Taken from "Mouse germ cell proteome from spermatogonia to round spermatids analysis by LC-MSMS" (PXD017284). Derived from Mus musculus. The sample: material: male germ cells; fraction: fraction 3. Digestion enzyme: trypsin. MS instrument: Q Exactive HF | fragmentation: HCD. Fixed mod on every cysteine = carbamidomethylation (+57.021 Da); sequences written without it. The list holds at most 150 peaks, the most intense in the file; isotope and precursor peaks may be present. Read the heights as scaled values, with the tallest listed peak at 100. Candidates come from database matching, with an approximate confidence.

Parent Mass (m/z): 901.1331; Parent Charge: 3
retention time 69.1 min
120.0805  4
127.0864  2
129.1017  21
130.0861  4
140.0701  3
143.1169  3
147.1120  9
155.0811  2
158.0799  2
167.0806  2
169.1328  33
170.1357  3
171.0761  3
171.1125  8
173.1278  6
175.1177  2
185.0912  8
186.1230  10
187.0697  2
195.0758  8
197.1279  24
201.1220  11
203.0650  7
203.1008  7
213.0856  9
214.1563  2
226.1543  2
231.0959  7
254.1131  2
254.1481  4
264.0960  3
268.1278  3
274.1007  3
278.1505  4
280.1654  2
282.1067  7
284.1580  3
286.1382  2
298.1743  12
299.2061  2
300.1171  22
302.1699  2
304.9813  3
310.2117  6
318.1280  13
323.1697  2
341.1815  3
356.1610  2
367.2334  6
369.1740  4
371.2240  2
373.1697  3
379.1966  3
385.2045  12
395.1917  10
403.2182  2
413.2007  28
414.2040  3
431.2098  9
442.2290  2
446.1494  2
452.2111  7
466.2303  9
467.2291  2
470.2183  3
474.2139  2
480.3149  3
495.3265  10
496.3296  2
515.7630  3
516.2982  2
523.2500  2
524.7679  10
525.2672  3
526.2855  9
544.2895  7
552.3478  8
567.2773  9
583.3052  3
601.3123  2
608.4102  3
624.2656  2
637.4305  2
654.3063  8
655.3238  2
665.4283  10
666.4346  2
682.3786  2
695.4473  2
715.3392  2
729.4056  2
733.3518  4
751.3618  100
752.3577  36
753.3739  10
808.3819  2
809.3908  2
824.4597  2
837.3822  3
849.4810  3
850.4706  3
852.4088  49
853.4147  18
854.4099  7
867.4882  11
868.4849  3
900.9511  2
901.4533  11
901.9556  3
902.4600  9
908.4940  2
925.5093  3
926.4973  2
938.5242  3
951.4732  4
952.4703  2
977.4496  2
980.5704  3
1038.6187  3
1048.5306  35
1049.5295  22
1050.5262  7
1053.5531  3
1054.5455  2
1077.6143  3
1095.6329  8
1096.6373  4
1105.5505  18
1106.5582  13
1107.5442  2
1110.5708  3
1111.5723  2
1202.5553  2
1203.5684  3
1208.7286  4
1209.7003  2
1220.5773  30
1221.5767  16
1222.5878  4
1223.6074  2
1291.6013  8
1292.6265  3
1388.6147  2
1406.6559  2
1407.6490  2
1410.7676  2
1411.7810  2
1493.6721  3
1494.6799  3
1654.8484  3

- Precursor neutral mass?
  Mass (neutral) 2700.377 Da, computed as (m/z − 1.00728) × 3.

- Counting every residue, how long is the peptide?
  Residue count: 27.

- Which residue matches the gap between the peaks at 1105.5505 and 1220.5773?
  Delta = 115.0268; match: asparagine (N) with deamidation (residue mass 115.0269).

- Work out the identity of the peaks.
  - y1 +K, 147.1120
- y2 +M, 278.1505
- y3 +T, 379.1966
- y4 +S, 466.2303
- y5 +T, 567.2773
- y6 +S, 654.3063
- y7 +P, 751.3618
- y8 +T, 852.4088
- y9 +V, 951.4732
- y10 +P, 1048.5306
- y10 2+, 524.7679
- y11 +G, 1105.5505
- y12 +N[Deamidated], 1220.5773
- y13 +A, 1291.6013
- y14 +D, 1406.6559
- y15 +S, 1493.6721
- b2 +ET, 231.0959
- b3 +S, 318.1280
- b4 +L, 431.2098
- b5 +L, 544.2895
- b6 +G, 601.3123
- b7 +K, 729.4056
- b10 +PVL, 1038.6187
- b11 +G, 1095.6329
- b12 +L, 1208.7286
- b14 +SD, 1410.7676
- y1-H2O, 129.1017
- y1-NH3, 130.0861
- y7-H2O, 733.3518
- y10-H2O 2+, 515.7630
- y12-H2O, 1202.5553
- y14-H2O, 1388.6147
- b2-H2O, 213.0856
- b3-H2O, 300.1171
- b4-H2O, 413.2007
- b5-H2O, 526.2855
- b6-H2O, 583.3052
- b9-NH3, 908.4940
- b11-H2O, 1077.6143
- a2, 203.1008
- a4, 403.2182
- a5, 516.2982
- int GP-CO, 127.0864
- int LG-CO, 143.1169
- int GP, 155.0811
- int PS-H2O, 167.0806
- int PV-CO, 169.1328
- int LG, 171.1125
- int SL-CO, 173.1278
- int PS, 185.0912
- int GK, 186.1230
- int DA, 187.0697
- int PV, 197.1279
- int SL, 201.1220
- int SD, 203.0650
- int KP, 226.1543
- int GPV, 254.1481
- int TPS-H2O, 268.1278
- int SDA, 274.1007
- int PVT-H2O, 280.1654
- int TSL-H2O, 284.1580
- int TPS, 286.1382
- int PVT, 298.1743
- int LGK, 299.2061
- int TSL, 302.1699
- int PVL, 310.2117
- int PVLG, 367.2334
- int N[Deamidated]GPV, 369.1740
- int SLLG, 371.2240
- int GLSD, 373.1697
- int VTPS, 385.2045
- int PSTST, 474.2139
- int PVLGL, 480.3149
- int PV-CO iso1, 170.1357
- b4-H2O iso1, 414.2040
- y4 iso1, 467.2291
- y10 2+ iso1, 525.2672
- y8 iso1, 853.4147
- y9 iso1, 952.4703
- y10 iso1, 1049.5295
- y10 iso2, 1050.5262
- b11 iso1, 1096.6373
- y11 iso1, 1106.5582
- y12-H2O iso1, 1203.5684
- y12 iso1, 1221.5767
- y12 iso2, 1222.5878
- y14 iso1, 1407.6490
- b14 iso1, 1411.7810
- y15 iso1, 1494.6799

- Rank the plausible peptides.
  ETSLLGKPVLGLSDAN[Deamidated]GPVTPSTSTMK [0.99]